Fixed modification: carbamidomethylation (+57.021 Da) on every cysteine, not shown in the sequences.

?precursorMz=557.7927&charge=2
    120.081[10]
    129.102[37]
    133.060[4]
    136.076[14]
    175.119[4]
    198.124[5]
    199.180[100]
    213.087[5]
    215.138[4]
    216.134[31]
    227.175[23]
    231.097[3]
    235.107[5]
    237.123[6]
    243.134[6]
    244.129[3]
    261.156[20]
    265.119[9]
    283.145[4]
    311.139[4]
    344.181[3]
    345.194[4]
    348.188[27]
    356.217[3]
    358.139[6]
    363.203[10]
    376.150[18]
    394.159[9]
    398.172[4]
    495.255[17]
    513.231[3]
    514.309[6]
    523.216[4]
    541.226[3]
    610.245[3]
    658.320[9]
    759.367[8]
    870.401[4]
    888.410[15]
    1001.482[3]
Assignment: LIETYFSKN
Probability correct: 99%
Mods: none; Monoisotopic mass: 1113.5706 Da; Explained intensity: 86%; Cleavages seen: 7 of 8; Protein match: Myelin proteolipid protein (PLP1, P60201); Species: Homo sapiens; Measured neutral mass: 1113.571 Da; Order not shown by the fragments: none
Assigned peaks: 120.081 imm. F, 133.060 y1, 136.076 imm. Y, 198.124 internal SK-H2O, 199.180 a2, 213.087 internal ET-H2O, 215.138 internal IE-CO, 216.134 internal SK, 227.175 b2, 231.097 internal ET, 235.107 internal FS, 237.123 internal TY-CO, 243.134 internal IE, 244.129 y2-NH3, 261.156 y2, 265.119 internal TY, 283.145 internal YF-CO, 311.139 internal YF, 344.181 internal IET, 345.194 internal FSK-H2O, 348.188 y3, 356.217 b3, 363.203 internal FSK, 376.150 internal ETY-H2O, 394.159 internal ETY, 398.172 internal YFS, 495.255 y4, 541.226 internal ETYF, 658.320 y5, 759.367 y6, 870.401 y7-H2O, 888.410 y7

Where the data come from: Sampled organism(s): Homo sapiens. Frag. method: HCD.